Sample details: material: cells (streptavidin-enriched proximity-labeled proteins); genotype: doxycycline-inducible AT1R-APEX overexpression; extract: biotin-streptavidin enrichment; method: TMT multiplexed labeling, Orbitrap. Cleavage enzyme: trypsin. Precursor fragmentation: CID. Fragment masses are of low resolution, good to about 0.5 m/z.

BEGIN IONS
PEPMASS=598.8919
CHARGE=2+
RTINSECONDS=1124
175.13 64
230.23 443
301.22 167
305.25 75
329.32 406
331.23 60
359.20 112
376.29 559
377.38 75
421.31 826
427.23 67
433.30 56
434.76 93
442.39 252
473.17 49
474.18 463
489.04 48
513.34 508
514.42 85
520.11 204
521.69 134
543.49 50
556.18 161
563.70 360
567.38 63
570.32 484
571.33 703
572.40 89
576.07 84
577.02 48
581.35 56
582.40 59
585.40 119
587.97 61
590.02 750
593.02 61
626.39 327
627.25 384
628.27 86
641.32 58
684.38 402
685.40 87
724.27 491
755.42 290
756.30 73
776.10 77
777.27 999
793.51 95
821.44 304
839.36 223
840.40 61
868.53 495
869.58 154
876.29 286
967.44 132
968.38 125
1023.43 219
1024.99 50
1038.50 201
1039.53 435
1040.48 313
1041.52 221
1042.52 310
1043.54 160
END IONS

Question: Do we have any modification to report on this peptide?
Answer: Yes. Modification entry: a TMT 6/10/11-plex tag on the N-terminus and a TMT 6/10/11-plex tag on K7.

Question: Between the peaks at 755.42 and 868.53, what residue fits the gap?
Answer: Subtraction gives 113.11, which matches the residue mass of leucine or isoleucine (L/I) (113.08).

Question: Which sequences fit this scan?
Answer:
1) [+229.1629]-VIANPPK[+229.1629] [0.99]

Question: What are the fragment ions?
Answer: {"a1": 301.22, "b1": 329.32, "y1-17": 359.20, "y1": 376.29, "y1 M+1": 377.38, "y6^2": 434.76, "b2": 442.39, "y2": 473.17, "b3": 513.34, "b3 M+1": 514.42, "y3": 570.32, "parent-18^2": 590.02, "b4": 627.25, "b4 M+1": 628.27, "y4": 684.38, "y4 M+1": 685.40, "b5": 724.27, "y5": 755.42, "y5 M+1": 756.30, "a6": 793.51, "b6": 821.44, "y6": 868.53, "y6 M+1": 869.58}

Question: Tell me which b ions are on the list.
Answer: b1, b2, b3, b4, b5 and b6.

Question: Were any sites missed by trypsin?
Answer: Zero missed sites.